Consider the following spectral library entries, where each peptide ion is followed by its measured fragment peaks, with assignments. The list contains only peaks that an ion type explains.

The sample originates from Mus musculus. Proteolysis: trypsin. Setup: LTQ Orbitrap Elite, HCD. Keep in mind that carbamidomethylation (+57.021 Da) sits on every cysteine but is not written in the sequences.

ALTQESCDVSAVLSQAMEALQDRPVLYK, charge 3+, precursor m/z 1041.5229
• 129.102 — 46.12 [y1-H2O]
• 136.075 — 28.54 [immonium Y]
• 147.113 — 16.97 [y1]
• 157.133 — 53.11 [a2]
• 185.128 — 50.48 [b2]
• 201.123 — 14.84 [internal LS]
• 212.102 — 14.09 [internal TQ-H2O]
• 230.114 — 71.00 [internal TQ]
• 258.109 — 16.50 [internal QE]
• 258.145 — 17.34 [internal VSA]
• 268.166 — 27.37 [b3-H2O]
• 286.176 — 18.65 [b3]
• 310.175 — 22.12 [y2]
• 359.156 — 29.47 [internal TQE]
• 363.097 — 16.61 [internal SCD]
• 543.279 — 20.57 [b5]
• 619.380 — 15.75 [y5]
• 775.482 — 35.31 [y6]
• 874.953 — 29.43 [y15²⁺]
• 890.500 — 16.51 [y7]
• 931.493 — 36.94 [y16²⁺]
• 981.028 — 31.44 [y17²⁺]
• 1016.542 — 30.57 [y18²⁺]
• 1018.562 — 25.22 [y8]
• 1060.060 — 88.37 [y19²⁺]
• 1109.591 — 45.02 [y20²⁺]
• 1131.636 — 17.49 [y9]
• 1167.109 — 40.81 [y21²⁺]
• 1202.681 — 37.75 [y10]
• 1247.121 — 41.48 [y22²⁺]
• 1290.638 — 100.00 [y23²⁺]
• 1331.718 — 27.80 [y11]
• 1346.155 — 15.86 [y24-H2O²⁺]
• 1346.661 — 33.83 [y24-H2O²⁺ 13C]
• 1355.160 — 60.86 [y24²⁺]
• 1410.674 — 22.73 [y25-NH3²⁺]
• 1462.764 — 33.44 [y12]
• 1469.710 — 17.62 [y26²⁺]
• 1533.803 — 35.60 [y13]
• 1661.861 — 22.27 [y14]
• 1748.890 — 36.58 [y15]
• 1861.975 — 25.05 [y16]
Reliability: 0.99

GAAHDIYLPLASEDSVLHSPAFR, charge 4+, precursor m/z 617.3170
• 120.081 — 47.24 [immonium F]
• 136.076 — 33.23 [immonium Y]
• 175.119 — 33.74 [y1]
• 282.182 — 17.65 [internal PLA]
• 452.189 — 17.42 [b5]
• 469.740 — 19.48 [b9²⁺]
• 490.278 — 32.15 [y4]
• 537.276 — 62.96 [a6]
• 542.615 — 40.72 [y15³⁺]
• 542.950 — 49.44 [y15³⁺ 13C]
• 565.279 — 38.57 [b6]
• 577.310 — 60.98 [y5]
• 672.833 — 47.11 [y12²⁺]
• 699.342 — 21.10 [y13-H2O²⁺]
• 708.350 — 100.00 [y13²⁺]
• 714.368 — 55.90 [y6]
• 728.342 — 97.24 [b7]
• 764.895 — 25.75 [y14²⁺]
• 813.418 — 83.72 [y15²⁺]
• 827.452 — 41.34 [y7]
• 841.420 — 85.19 [b8]
Reliability: 0.99

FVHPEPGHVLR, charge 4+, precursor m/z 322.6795
• 120.081 — 100.00 [immonium F]
• 155.082 — 2.41 [internal PG]
• 158.093 — 3.51 [y1-NH3]
• 175.119 — 22.91 [y1]
• 195.088 — 2.54 [internal GH]
• 199.108 — 24.60 [internal PE-CO]
• 209.140 — 10.52 [internal VH-CO]
• 219.149 — 2.85 [a2]
• 227.103 — 15.32 [internal PE]
• 235.119 — 3.19 [internal HP]
• 237.135 — 26.17 [internal VH]
• 262.669 — 15.50 [y4²⁺]
• 288.203 — 16.50 [y2]
• 291.180 — 6.63 [y5²⁺]
• 292.142 — 3.21 [internal PGH]
• 302.171 — 2.64 [y8³⁺]
• 339.707 — 28.64 [y6²⁺]
• 347.858 — 6.11 [y9³⁺]
• 366.192 — 3.90 [b3-H2O]
• 381.176 — 2.44 [internal PEPG]
• 384.203 — 4.98 [b3]
• 387.272 — 16.33 [y3]
• 391.209 — 2.36 [internal PGHV]
• 395.223 — 10.10 [y7-H2O²⁺]
• 452.754 — 4.58 [y8²⁺]
• 518.237 — 2.34 [internal PEPGH]
• 524.331 — 5.21 [y4]
• 581.352 — 12.13 [y5]
• 678.405 — 42.60 [y6]
• 807.444 — 3.38 [y7]
Reliability: 0.99